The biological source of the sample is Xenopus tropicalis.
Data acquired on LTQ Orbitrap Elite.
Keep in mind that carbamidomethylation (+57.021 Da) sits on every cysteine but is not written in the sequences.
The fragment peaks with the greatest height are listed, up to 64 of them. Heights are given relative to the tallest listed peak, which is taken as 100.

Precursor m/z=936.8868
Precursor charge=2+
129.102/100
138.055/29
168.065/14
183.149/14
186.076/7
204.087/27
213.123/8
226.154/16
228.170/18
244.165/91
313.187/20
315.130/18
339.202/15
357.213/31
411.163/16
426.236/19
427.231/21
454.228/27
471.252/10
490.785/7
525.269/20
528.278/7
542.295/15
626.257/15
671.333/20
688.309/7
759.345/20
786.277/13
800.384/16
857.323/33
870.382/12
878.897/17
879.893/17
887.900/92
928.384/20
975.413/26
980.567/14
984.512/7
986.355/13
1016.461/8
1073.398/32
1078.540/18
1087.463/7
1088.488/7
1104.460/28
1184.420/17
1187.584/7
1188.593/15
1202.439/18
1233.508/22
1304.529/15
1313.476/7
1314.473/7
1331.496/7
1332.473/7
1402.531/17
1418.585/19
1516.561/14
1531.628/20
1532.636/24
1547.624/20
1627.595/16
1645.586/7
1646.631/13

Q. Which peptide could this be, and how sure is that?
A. KVENAEESEACTNS[Phospho]PK, firm

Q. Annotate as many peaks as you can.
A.
129.10,y1-H2O
226.15,y2-H2O
228.17,b2
244.17,y2
313.19,y3-H3PO4
315.13,int. ENA
339.20,b3-H2O
357.21,b3
411.16,y3
427.23,y4-H3PO4
454.23,b4-NH3
471.25,b4
525.27,b5-NH3
528.28,y5-H3PO4
542.30,b5
626.26,y5
671.33,b6
688.31,y6-H3PO4
759.35,y7-H3PO4
786.28,y6
800.38,b7
857.32,y7
870.38,b8-NH3
887.90,prec-H3PO4++
928.38,prec-NH3++
975.41,y9-H3PO4
986.36,y8
1016.46,b9
1073.40,y9
1104.46,y10-H3PO4
1184.42,y10-H2O
1202.44,y10
1233.51,y11-H3PO4
1304.53,y12-H3PO4
1313.48,y11-H2O
1314.47,y11-NH3
1331.50,y11
1402.53,y12
1418.59,y13-H3PO4
1516.56,y13
1531.63,b14-H3PO4
1532.64,b14-H3PO4 13C
1547.62,y14-H3PO4
1627.60,y14-H2O
1645.59,y14